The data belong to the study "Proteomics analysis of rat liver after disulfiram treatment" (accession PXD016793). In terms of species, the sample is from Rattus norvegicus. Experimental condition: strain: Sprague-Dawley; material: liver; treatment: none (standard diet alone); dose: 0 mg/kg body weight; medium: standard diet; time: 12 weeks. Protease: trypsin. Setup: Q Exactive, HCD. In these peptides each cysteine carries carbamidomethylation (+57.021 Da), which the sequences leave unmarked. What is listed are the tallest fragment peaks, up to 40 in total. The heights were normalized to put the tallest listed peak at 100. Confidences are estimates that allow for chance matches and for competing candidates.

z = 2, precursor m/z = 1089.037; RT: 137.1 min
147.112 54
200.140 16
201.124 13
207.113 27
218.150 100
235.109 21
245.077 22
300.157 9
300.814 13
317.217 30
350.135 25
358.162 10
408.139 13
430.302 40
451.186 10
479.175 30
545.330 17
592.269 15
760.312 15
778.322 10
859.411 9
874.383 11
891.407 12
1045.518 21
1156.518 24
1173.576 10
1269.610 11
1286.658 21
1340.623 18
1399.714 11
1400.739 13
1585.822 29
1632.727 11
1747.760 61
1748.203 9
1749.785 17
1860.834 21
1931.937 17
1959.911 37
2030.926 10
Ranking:
1. SFDELGEIIQSVYEDLVAK and a sodium ion in place of a proton (+21.982 Da), position not fixed by the fragments (high, 90%)
Protein: ATP-citrate synthase (Acly, P16638); Taxon: Rattus norvegicus
Fragment ions:
147.112 54 y1
200.140 16 y2-H2O
201.124 13 y2-NH3
207.113 27 a2
218.150 100 y2
235.109 21 b2
245.077 22 int. DE
300.157 9 int. ELG
300.814 13 ?
317.217 30 y3
350.135 25 b3
358.162 10 int. DEL
408.139 13 ?
430.302 40 y4
451.186 10 ?
479.175 30 b4
545.330 17 y5
592.269 15 b5
760.312 15 b7-H2O
778.322 10 b7
859.411 9 y7
874.383 11 ?
891.407 12 b8
1045.518 21 y9
1156.518 24 ?
1173.576 10 y10
1269.610 11 y11-NH3
1286.658 21 y11
1340.623 18 ?
1399.714 11 ?
1400.739 13 ?
1585.822 29 y14
1632.727 11 b14
1747.760 61 b15
1748.203 9 ?
1749.785 17 ?
1860.834 21 b16
1931.937 17 ?
1959.911 37 b17
2030.926 10 b18